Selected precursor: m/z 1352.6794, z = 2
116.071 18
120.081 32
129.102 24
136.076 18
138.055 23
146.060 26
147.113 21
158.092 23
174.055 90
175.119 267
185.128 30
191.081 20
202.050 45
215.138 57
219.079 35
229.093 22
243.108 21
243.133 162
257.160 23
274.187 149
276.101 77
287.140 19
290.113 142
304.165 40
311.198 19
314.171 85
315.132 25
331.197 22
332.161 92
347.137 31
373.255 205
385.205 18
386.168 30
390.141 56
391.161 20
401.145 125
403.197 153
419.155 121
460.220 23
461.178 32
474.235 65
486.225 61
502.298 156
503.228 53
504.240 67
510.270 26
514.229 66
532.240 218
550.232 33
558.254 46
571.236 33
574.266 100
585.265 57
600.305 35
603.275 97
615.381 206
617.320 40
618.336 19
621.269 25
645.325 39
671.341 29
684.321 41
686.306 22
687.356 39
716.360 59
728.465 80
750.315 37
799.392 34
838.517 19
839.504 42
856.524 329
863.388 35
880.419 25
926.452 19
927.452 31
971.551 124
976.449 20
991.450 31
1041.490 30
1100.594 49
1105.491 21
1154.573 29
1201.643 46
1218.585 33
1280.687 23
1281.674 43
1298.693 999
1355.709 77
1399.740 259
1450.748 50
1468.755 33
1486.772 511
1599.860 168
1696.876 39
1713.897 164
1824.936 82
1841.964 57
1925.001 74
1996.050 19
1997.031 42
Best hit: IEAW(diox)LAM(ox)QNLSTPTEDQILEVVR
Assignment confidence: good, 90%
Close rivals: none
Formula: C117H190N30O41S | Precursor error: +0.6 ppm | Bond coverage: 21 of 22 | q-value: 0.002 | Protein match: Armadillo-like helical domain-containing protein 3 (LOC118276183, A0A2H1VNB8) | Measured neutral mass: 2703.344 Da
Peak annotations: 175.12 y_1; 274.19 y_2; 373.26 y_3; 502.30 y_4; 615.38 y_5; 728.47 y_6; 856.52 y_7; 971.55 y_8; 1100.59 y_9; 1201.64 y_10; 1298.69 y_11; 1399.74 y_12; 1486.77 y_13; 1599.86 y_14; 1713.90 y_15; 1841.96 y_16; 243.13 b_2; 314.17 b_3; 532.24 b_4; 645.33 b_5; 716.36 b_6; 863.39 b_7; 991.45 b_8; 1105.49 b_9; 1218.59 b_10; 158.09 y_1-NH3; 257.16 y_2-NH3; 838.52 y_7-H2O; 839.50 y_7-NH3; 1280.69 y_11-H2O; 1281.67 y_11-NH3; 1468.76 y_13-H2O; 1696.88 y_15-NH3; 1824.94 y_16-NH3; 1925.00 y_17-CH4SO; 514.23 b_4-H2O; 799.39 b_7-CH4SO; 927.45 b_8-CH4SO; 215.14 a_2; 185.13 int. LA; 219.08 int. AM(ox); 243.11 int. QN; 276.10 int. M(ox)Q; 290.11 int. AW(diox); 304.17 int. W(diox)L-CO; 332.16 int. W(diox)L; 347.14 int. AM(ox)Q; 390.14 int. M(ox)QN; 401.15 int. EAW(diox)-H2O; 403.20 int. AW(diox)L; 419.16 int. EAW(diox); 460.22 int. LAM(ox)Q; 461.18 int. AM(ox)QN; 474.24 int. AW(diox)LA; 503.23 int. M(ox)QNL; 550.23 int. W(diox)LAM(ox); 571.24 int. PTEDQ; 684.32 int. PTEDQI

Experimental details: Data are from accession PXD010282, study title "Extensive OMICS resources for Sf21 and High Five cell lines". The study covers Spodoptera frugiperda and Trichoplusia ni. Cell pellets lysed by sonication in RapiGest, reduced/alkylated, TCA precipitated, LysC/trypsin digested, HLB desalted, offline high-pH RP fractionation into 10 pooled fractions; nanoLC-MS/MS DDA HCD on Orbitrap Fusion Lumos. Recorded for this sample: strain: Sf21; material: cells; extract: tryptic peptides, high pH reversed-phase prefractionated; method: MaxQuant Andromeda peak list, HCD FTMS. Digested with trypsin. Peaks come from MaxQuant's processed lists, in which most multiply charged fragments are given as 1+.